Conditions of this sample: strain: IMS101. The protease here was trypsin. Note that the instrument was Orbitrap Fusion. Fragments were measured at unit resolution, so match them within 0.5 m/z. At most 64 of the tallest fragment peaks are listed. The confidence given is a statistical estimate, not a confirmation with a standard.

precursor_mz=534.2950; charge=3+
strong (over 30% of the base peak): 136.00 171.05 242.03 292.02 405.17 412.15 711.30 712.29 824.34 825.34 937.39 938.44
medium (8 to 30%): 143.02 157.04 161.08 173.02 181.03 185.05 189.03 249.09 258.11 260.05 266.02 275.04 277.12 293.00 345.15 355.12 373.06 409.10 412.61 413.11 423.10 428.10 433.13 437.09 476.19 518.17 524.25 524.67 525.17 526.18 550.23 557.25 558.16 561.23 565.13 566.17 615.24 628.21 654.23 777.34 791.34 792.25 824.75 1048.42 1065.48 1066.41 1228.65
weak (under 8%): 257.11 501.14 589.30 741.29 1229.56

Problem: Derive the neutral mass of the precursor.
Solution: It comes to 1599.863 Da, via (m/z − 1.00728) × 3.

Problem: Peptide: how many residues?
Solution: It contains 14 residues.

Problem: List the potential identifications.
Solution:
- STAIYQLLGEIHQK, probability 99%

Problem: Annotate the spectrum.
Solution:
mz,ion
136.00,Y immonium
171.05,b2-H2O
189.03,b2
242.03,b3-H2O
257.11,y2-H2O
260.05,b3
275.04,y2
345.15,a4
355.12,b4-H2O
373.06,b4
412.15,y3
412.61,y7^2
518.17,b5-H2O
524.25,y9-H2O^2
525.17,y4
526.18,y4 iso1
615.24,y10^2
654.23,y5
711.30,y6
712.29,y6 iso1
777.34,b7
824.34,y7
937.39,y8
938.44,y8 iso1
1048.42,y9-NH3 or a10
1065.48,y9
1228.65,y10
1229.56,y10 iso1